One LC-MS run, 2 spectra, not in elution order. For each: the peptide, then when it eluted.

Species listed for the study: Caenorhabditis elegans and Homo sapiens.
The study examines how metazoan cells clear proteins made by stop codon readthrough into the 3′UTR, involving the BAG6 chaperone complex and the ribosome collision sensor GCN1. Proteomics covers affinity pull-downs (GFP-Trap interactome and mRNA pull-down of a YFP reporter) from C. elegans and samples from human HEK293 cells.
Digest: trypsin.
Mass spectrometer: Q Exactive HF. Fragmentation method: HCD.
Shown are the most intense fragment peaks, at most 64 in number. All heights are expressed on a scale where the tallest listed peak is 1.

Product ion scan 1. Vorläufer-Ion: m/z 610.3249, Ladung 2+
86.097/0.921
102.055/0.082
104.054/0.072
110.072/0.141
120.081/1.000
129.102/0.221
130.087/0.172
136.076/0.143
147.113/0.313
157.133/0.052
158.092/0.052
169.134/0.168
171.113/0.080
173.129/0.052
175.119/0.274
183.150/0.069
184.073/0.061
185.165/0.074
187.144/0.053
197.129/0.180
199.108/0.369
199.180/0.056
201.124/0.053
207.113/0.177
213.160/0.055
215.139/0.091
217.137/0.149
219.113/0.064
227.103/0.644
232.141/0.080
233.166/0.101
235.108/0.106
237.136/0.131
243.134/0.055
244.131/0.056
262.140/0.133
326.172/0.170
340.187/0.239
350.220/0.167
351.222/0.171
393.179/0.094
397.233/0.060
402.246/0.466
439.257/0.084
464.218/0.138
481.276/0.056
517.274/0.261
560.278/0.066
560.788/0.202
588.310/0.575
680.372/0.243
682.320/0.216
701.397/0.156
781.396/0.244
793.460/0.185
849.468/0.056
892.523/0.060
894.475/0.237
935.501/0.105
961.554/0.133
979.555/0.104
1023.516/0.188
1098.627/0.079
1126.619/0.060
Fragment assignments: 120.081 (F immonium), 86.097 (L/I immonium), 227.103 (int. PE), 199.108 (int. PE-CO), 147.113 (y1), 781.396 (y7), 340.187 (int. PEI), 894.475 (y8), 129.102 (y1-H2O), 682.320 (y6), 560.788 (y10^2+), 1023.516 (y9), 197.129 (b2), 130.087 (y1-NH3), 326.172 (b3), 169.134 (a2), 464.218 (y4), 262.140 (y2), 393.179 (y3), 215.139 (int. EI-CO), 439.257 (b4), 102.055 (E immonium), 171.113 (int. VA), 185.165 (int. IV-CO), 104.054 (M immonium), 219.113 (int. AF), 244.131 (y2-H2O), 213.160 (int. IV), 243.134 (int. EI)
First choice: VPEIVAFAMDK
Conf.: 0.99
Other possibilities: none in contention
RT (min): 134.2

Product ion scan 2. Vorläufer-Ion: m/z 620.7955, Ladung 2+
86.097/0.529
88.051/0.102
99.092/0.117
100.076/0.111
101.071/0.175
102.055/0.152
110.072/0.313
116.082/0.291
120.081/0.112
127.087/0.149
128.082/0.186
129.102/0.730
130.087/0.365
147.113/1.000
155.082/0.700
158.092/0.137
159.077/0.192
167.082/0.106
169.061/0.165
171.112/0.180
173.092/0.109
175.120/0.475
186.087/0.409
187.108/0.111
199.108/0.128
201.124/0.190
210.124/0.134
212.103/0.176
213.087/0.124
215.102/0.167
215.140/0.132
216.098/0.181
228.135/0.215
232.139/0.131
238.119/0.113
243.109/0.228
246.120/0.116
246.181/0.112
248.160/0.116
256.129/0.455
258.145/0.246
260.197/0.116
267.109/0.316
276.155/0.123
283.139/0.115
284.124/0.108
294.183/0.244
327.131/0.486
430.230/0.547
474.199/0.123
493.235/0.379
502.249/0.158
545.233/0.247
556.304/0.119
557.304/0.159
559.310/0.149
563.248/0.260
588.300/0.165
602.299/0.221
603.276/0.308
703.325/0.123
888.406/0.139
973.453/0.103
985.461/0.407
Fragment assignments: 147.113 (y1), 129.102 (y1-H2O), 155.082 (b2), 430.230 (y4), 256.129 (b3), 985.461 (y10), 493.235 (y10^2+), 130.087 (y1-NH3), 258.145 (y2-H2O), 228.135 (a3), 101.071 (Q immonium), 588.300 (y6), 102.055 (E immonium), 127.087 (a2), 888.406 (y9), 276.155 (y2), 703.325 (y7), 283.139 (int. PGQ), 238.119 (b3-H2O), 284.124 (int. PGE)
First choice: PGTPGQDGTPGEK
Conf.: 0.99
Other possibilities: none in contention
RT (min): 18.7